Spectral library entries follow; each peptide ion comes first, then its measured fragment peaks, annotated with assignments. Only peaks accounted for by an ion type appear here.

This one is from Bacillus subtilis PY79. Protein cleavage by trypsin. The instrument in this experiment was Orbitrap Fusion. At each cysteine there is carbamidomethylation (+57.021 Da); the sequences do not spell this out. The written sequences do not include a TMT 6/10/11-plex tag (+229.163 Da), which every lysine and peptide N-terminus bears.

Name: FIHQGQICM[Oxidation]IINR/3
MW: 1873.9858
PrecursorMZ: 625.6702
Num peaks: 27
101.071 15 imm Q
110.072 61 imm H
120.081 20 imm F
175.120 21 y1
230.171 70 cleaved tag
289.163 7 y2
377.240 40 b1
398.223 7 b5-NH3(2+)
402.248 12 y3
462.252 7 b6-NH3(2+)
462.330 15 a2
490.325 100 b2
515.333 15 y4
598.370 20 y5-CH4SO
599.387 31 a3
627.384 84 b3
755.443 43 b4
758.400 74 y6-CH4SO
812.463 58 b5
822.400 15 y6
871.485 36 y7-CH4SO
940.527 47 b6
999.544 10 y8-CH4SO
1025.614 8 a7
1053.607 13 b7
1056.565 43 y9-CH4SO
1184.621 9 y10-CH4SO
Assignment confidence: 99%

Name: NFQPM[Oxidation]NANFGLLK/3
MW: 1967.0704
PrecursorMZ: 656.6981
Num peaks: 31
120.081 10 imm F
186.088 3 int. NA
230.171 29 cleaved tag
245.096 9 int. PM[Oxidation]
262.120 3 int. NF
319.141 2 int. NFG
344.215 12 b1
359.140 10 int. PM[Oxidation]N
376.277 39 y1
430.177 5 int. PM[Oxidation]NA
463.289 8 a2
489.362 36 y2
491.284 23 b2
544.221 2 int. PM[Oxidation]NAN
591.348 16 a3
602.318 5 b3-NH3
602.447 10 y3
619.343 100 b3
659.469 34 y4
799.434 5 b5-CH4SO
806.537 13 y5
863.433 7 b5
903.554 3 y6-NH3
913.478 7 b6-CH4SO
920.580 11 y6
977.476 2 b6
984.518 7 b7-CH4SO
1048.513 9 b7
1098.558 3 b8-CH4SO
1245.625 2 b9-CH4SO
1309.629 3 b9
Assignment confidence: 99%

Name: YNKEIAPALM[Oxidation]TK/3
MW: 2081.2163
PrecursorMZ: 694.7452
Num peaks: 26
230.171 40 cleaved tag
282.182 3 int. IAP
365.240 4 a1
376.277 22 y1
393.235 4 b1
432.772 4 b3(2+)
477.324 16 y2
560.362 25 y3-CH4SO
624.361 3 y3
737.446 3 y4
744.484 10 y5-CH4SO
836.540 7 a3
841.537 41 y6-CH4SO
905.535 5 y6
912.575 16 y7-CH4SO
965.585 28 a4
993.580 100 b4
1078.668 42 a5
1106.665 64 b5
1149.709 17 a6
1177.701 80 b6
1274.758 11 b7
1430.882 7 a9
1458.877 12 b9
1541.915 7 b10-CH4SO
1626.008 6 y11-CH4SO
Assignment confidence: 99%

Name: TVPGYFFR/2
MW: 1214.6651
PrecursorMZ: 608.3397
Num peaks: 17
120.081 45 imm F
136.076 21 imm Y
158.093 10 y1-NH3
175.119 35 y1
230.171 100 cleaved tag
303.224 13 a1
305.162 14 y2-NH3
331.219 41 b1
402.293 14 a2
430.288 39 b2
452.231 6 y3-NH3
584.363 20 b4
719.431 17 a5
747.427 32 b5
769.371 6 y6-NH3
786.397 18 y6
894.493 5 b6
Assignment confidence: 99%